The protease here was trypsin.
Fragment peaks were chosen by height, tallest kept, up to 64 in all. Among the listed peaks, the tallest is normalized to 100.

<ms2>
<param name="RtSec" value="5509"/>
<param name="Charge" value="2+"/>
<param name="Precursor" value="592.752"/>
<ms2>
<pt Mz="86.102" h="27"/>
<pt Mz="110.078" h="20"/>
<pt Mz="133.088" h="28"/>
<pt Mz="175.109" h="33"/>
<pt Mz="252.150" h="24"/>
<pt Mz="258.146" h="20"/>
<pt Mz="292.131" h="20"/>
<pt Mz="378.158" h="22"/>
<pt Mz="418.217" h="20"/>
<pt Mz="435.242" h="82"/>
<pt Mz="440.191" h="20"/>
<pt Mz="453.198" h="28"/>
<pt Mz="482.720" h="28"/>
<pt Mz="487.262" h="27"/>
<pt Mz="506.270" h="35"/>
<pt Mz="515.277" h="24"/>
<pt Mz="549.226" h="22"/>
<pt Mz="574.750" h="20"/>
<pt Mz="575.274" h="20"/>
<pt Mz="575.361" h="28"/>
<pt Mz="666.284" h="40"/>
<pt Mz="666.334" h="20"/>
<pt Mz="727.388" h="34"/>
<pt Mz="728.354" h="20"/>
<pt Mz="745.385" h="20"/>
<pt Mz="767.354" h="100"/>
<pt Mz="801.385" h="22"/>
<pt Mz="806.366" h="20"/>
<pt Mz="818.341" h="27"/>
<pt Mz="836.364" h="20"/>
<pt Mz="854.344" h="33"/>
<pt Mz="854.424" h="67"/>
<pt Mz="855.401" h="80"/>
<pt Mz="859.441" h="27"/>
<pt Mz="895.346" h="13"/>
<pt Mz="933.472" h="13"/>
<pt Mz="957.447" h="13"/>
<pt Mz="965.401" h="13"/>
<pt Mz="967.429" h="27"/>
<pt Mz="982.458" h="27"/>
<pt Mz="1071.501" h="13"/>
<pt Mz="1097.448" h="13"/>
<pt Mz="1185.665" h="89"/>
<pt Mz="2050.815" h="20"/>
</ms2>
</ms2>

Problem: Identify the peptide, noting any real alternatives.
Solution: SDQSTC(cam)APYR
Posterior probability: 98%

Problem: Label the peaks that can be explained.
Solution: 767.35 [y6], 435.24 [y3], 506.27 [y4], 482.72 [y8-H2O 2+], 982.46 [y8], 836.36 [y7-H2O], 1097.45 [y9], 965.40 [y8-NH3]

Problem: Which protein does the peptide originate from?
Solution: Hydrogenase 2 large subunit (BB432_02915, A0AAX0RII0, Helicobacter pylori), residues 458 to 467 (other genes whose proteins hold it: 3).

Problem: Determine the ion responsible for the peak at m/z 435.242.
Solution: The ion at m/z 435.242 is y3, corresponding to the last 3 residues (PYR), charge 1+.

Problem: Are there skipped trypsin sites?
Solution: No, none.

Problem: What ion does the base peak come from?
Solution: m/z 767.354: y6, the last 6 residues (TCAPYR), charge 1+.